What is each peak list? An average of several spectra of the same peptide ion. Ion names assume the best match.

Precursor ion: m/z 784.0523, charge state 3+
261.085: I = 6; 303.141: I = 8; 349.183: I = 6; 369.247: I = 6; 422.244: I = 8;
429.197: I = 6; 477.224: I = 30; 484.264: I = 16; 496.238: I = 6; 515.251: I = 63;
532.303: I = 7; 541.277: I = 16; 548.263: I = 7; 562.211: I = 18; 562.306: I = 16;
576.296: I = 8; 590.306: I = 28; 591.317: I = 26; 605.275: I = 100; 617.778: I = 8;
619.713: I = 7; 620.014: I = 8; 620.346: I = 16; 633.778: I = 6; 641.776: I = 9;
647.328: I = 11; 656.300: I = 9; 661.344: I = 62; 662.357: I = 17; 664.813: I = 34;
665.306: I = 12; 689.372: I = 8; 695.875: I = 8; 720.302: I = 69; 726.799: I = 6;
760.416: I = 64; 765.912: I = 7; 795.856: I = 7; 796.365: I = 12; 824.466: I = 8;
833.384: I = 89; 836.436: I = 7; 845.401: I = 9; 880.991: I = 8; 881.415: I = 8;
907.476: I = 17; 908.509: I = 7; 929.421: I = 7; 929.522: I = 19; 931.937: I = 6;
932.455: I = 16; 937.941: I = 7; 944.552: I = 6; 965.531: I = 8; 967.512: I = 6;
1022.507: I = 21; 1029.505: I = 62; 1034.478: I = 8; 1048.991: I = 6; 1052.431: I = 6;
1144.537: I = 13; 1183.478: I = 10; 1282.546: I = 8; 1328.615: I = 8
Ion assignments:
y4: 605.275
y4++: 303.141
y5: 720.302
y6: 833.384
y7: 932.455
y8: 1029.505
y8++: 515.251
y9: 1144.537
y11: 1328.615
y11++: 664.813
y13++: 795.856
y14++: 845.401
b4: 477.224
b5: 590.306
b6: 661.344
b7: 760.416
b8: 907.476
b9: 1022.507
y4-CH4SO: 541.277
y11-NH3++: 656.300
internal PSDPV: 496.238
b6 iso1: 662.357
y11++ iso1: 665.306
y13++ iso1: 796.365
Likeliest peptide: ALYELAVFDPSDPVLDPM[Oxidation]WR [0.80]; alternatively ALYELAVFDPSDPVLDPMW[Oxidation]R [0.20]
The site of the modification is ambiguous.

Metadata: Derived from Zea mays. Fragmentation = CID.